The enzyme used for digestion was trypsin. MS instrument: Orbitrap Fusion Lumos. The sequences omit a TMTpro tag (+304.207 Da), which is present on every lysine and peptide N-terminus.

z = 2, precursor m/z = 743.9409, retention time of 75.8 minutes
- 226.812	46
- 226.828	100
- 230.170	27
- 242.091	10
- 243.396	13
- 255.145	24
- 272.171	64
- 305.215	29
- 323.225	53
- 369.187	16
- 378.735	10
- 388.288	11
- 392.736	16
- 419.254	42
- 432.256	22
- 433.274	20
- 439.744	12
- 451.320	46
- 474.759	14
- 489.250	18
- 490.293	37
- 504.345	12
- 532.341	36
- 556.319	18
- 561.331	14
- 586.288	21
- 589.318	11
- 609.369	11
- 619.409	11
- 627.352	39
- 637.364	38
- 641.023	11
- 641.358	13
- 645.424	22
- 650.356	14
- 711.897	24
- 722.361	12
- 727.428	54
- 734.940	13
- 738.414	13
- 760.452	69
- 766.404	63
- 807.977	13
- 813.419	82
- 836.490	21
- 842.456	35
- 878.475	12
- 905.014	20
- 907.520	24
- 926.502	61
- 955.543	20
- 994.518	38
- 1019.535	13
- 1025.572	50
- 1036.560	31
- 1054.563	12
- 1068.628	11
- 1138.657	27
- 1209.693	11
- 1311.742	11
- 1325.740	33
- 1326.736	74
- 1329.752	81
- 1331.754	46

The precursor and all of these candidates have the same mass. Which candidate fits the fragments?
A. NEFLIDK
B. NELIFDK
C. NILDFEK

Answer: C
How many b and y ions match? 4 for A, 4 for B and 11 for C.

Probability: 99%
Assigned peaks: 305.215 -> whole tag; 419.254 -> b1; 451.320 -> y1; 504.345 -> a2; 532.341 -> b2; 645.424 -> b3; 727.428 -> y3; 734.940 -> precursor-18^2; 760.452 -> b4; 842.456 -> y4; 907.520 -> b5; 955.543 -> y5; 1019.535 -> b6-17; 1036.560 -> b6; 1068.628 -> y6